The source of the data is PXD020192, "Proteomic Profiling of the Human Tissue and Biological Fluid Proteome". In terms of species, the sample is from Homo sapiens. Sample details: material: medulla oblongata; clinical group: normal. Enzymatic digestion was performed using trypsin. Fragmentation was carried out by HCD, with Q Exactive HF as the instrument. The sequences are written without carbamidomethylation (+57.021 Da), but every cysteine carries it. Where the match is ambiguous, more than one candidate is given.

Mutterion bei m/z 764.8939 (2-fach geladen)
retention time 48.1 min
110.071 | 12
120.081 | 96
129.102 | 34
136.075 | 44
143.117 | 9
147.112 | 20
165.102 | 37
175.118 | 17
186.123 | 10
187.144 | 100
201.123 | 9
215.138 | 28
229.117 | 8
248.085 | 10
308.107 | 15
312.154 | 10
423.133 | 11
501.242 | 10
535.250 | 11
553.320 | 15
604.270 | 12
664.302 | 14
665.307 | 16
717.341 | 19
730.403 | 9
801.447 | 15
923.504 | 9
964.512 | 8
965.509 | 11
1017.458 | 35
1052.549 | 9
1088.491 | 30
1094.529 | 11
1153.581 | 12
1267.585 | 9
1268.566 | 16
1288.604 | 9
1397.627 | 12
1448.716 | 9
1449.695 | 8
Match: LDFTEEQIHQIR (very likely, 90%)
PTMs: none; Chemical formula: C67H105N19O22; Calculated monoisotopic mass: 1527.7682 Da; Precursor mass error: +3.3 ppm; Explained intensity: 24%; Source protein: Ankyrin-2 (ANK2, Q01484); Location: 3591-3602; Organism: Homo sapiens; Measured neutral mass: 1527.773 Da; Specificity: one end was not made by the enzyme; Stretches of unproven order: L1-D2, E6-I8, H9-I11
Explained peaks: 110.071 [imm(H)]; 120.081 [imm(F)]; 175.118 [y1]; 201.123 [a2]; 229.117 [b2]; 553.320 [y4]; 923.504 [y7]; 1052.549 [y8]; 1153.581 [y9]